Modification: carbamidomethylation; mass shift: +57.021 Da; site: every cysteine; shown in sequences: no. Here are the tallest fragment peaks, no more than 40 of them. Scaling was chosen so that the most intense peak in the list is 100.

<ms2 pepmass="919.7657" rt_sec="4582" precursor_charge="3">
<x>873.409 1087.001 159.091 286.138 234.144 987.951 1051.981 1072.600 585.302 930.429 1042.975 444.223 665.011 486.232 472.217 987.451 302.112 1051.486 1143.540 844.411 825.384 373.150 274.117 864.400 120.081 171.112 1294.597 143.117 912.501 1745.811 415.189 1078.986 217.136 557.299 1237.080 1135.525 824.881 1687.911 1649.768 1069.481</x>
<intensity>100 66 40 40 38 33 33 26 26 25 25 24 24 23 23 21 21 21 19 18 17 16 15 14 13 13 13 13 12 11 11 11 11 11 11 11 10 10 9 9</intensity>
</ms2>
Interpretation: VADWLAQNNPPQMLWERTEEDSK
Est. probability: 99%
Close rivals: nothing close
Molecular formula: C120H181N33O40S
Calculated monoisotopic mass: 2756.2864 Da
Error: -4.0 ppm
Cleavages seen: 11 of 22
Taxon: Homo sapiens
Precursor neutral mass: 2756.275 Da
Residues whose order the peaks leave open: V1-A2, P11-E16, R17-D21, S22-K23
Annotated peaks:
143.117 a_2
159.091 imm(W)
171.112 b_2
234.144 y_2
274.117 int. DW-CO
286.138 b_3
302.112 int. DW
373.150 int. ADW
444.223 a_4
472.217 b_4
486.232 int. ADWL
585.302 b_5
824.881 y_13++
825.384 y_13++ iso1
864.400 y_7
873.409 y_14++
930.429 y_15++
987.451 y_16++
987.951 y_16++ iso1
1042.975 y_17-NH3++
1051.486 y_17++
1051.981 y_17++ iso1
1087.001 y_18++
1143.540 y_19++
1745.811 y_14

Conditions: The sample was taken from Homo sapiens. Experimental condition: extract: whole proteome; method: triplex SILAC (light/medium/heavy), basic reversed-phase fractionation, Q Exactive; silac mix: light lenalidomide 1 uM, medium lenalidomide 10 uM, heavy DMSO; fraction: 15. The proteins were cleaved with trypsin. Ions fragmented via HCD.